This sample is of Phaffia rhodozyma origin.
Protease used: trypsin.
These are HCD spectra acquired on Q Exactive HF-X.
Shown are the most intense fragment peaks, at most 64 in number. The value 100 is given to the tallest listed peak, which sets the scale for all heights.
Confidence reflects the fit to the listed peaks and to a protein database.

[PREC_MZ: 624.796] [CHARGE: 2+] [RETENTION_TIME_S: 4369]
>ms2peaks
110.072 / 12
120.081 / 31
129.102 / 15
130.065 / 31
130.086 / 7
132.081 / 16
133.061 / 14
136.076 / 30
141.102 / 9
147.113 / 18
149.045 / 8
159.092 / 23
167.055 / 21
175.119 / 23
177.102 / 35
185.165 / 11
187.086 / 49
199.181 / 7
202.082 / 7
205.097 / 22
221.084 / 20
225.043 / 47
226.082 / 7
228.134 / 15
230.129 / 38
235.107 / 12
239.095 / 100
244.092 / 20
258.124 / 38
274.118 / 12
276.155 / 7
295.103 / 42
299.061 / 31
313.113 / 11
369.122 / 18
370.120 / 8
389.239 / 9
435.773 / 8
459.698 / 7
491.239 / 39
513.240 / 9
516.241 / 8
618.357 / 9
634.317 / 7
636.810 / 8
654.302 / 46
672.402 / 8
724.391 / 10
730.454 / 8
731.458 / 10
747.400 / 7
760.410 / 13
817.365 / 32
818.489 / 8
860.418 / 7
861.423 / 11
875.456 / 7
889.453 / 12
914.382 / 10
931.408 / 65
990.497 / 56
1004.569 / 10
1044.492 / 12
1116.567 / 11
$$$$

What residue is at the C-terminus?
R (arginine).

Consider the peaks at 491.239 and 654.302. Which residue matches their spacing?
The gap equals 163.063 and corresponds to tyrosine (Y), which has a residue mass of 163.063.

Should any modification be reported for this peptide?
No, none to report.

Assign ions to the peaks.
120.081: imm(F) | 136.076: imm(Y) | 175.119: y1 | 177.102: a2 | 187.086: b2-H2O | 205.097: b2 | 491.239: y4 | 654.302: y5 | 817.365: y6 | 914.382: y7-NH3 | 931.408: y7 | 1044.492: y8

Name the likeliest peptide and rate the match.
1) GFINYYGMQR (99%)

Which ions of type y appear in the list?
y1, y4, y5, y6, y7 and y8.

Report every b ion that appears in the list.
b2.